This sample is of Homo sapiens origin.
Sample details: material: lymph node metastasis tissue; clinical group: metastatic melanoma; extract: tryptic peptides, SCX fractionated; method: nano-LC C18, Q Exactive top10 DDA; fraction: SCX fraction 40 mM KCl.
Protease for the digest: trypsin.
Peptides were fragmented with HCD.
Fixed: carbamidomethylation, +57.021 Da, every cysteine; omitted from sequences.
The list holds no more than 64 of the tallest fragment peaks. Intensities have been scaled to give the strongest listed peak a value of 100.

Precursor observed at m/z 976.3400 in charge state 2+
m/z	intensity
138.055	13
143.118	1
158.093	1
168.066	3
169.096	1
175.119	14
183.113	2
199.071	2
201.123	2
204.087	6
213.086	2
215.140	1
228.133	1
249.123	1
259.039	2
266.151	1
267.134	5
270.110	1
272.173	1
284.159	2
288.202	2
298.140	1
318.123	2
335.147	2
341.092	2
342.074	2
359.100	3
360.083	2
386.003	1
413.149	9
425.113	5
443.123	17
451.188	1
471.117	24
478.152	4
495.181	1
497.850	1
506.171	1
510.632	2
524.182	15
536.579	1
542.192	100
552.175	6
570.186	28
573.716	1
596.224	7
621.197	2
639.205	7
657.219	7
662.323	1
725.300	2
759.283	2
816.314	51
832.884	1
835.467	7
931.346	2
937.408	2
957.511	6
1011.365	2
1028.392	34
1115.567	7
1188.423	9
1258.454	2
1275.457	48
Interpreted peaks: 175.119 (y1 +R), 335.147 (y2 +C), 495.181 (y3 +C), 596.224 (y4 +T), 759.283 (y5 +Y), 816.314 (y6 +G), 931.346 (y7 +D), 1028.392 (y8 +P), 1188.423 (y9 +C), 1275.457 (y10 +S), 158.093 (y1-NH3), 318.123 (y2-NH3), 478.152 (y3-NH3), 1011.365 (y8-NH3), 270.110 (int. PDG)
Assignment: (ac)-CDMEVSCPDGYTCCR
Confidence: high, 99%
Modifications: acetylation on the N-terminus; Formula: C74H114N22O30S5; Calculated mass: 1950.6675 Da; Bonds covered: 10 of 14; Protein's organism: Homo sapiens; Observed mass: 1950.665 Da; Stretches of unproven order: C1-V5